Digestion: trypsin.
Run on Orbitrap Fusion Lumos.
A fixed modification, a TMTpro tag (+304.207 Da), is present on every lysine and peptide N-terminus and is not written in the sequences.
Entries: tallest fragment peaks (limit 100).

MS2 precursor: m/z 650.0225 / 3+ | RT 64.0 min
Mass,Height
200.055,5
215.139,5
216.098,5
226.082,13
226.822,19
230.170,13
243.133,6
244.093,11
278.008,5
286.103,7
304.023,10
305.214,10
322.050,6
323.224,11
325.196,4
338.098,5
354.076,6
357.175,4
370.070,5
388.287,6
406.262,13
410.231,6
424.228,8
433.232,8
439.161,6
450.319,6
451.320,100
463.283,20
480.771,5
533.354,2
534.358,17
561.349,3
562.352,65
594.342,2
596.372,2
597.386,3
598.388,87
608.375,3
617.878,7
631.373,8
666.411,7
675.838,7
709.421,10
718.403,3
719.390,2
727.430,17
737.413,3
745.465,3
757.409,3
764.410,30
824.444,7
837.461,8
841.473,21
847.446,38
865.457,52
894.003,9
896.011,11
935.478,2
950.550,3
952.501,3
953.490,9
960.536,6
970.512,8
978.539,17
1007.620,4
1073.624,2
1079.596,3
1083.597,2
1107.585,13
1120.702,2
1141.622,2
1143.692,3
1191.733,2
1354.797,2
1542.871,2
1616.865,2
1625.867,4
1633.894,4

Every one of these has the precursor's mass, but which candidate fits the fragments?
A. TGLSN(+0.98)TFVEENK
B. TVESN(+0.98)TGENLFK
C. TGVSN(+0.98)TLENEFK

C
b and y ions matched: 3 for A, 3 for B and 13 for C.

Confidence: very strong, 99%
Annotated peaks: 215.139 [internal TL], 216.098 [internal EN-CO], 226.082 [internal EN-H2O], 243.133 [internal LE], 244.093 [internal EN], 305.214 [cleaved tag], 357.175 [internal LEN], 406.262 [b1], 451.320 [y1], 463.283 [b2], 534.358 [a3], 562.352 [b3], 598.388 [y2], 631.373 [b4-H2O], 709.421 [y3-H2O], 727.430 [y3], 764.410 [b5], 824.444 [y4-NH3], 837.461 [a6], 841.473 [y4], 847.446 [b6-H2O], 865.457 [b6], 950.550 [a7], 952.501 [y5-H2O], 953.490 [y5-NH3], 960.536 [b7-H2O], 970.512 [y5], 978.539 [b7], 1079.596 [a8], 1083.597 [y6], 1107.585 [b8]